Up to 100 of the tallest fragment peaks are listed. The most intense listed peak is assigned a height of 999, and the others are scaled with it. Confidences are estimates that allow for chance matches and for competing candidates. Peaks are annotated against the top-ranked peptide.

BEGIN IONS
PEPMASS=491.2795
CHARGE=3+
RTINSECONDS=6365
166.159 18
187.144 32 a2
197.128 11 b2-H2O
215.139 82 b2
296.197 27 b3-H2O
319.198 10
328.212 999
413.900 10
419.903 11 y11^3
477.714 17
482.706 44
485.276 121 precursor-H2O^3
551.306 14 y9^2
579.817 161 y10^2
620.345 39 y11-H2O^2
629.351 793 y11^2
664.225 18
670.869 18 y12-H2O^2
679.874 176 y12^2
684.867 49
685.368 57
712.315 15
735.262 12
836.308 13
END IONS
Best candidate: ITVGTLFSVLHER
Confidence: 90%
Also possible: none
Modified residues: none
Formula: C67H110N18O19
Monoisotopic mass: 1470.8195 Da
Precursor error: -1.9 ppm
Backbone bonds with an ion: 4 of 12
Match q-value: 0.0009
From protein: Inactive serine/threonine-protein kinase TEX14 (Tex14, Q7M6U3)
Precursor neutral mass: 1470.817 Da
Order taken from the database: T5-R13

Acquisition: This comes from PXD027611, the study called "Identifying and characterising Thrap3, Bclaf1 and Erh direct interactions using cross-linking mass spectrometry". Sampled organism(s): Mus musculus. The sample: strain: mouse embryonic stem cells; material: nuclear extract; treatment: DSSO cross-linking; extract: anti-ARID1A immunoprecipitation, high-pH reversed-phase fractionated. The protease here was trypsin. Measured on Orbitrap Fusion Lumos (CID).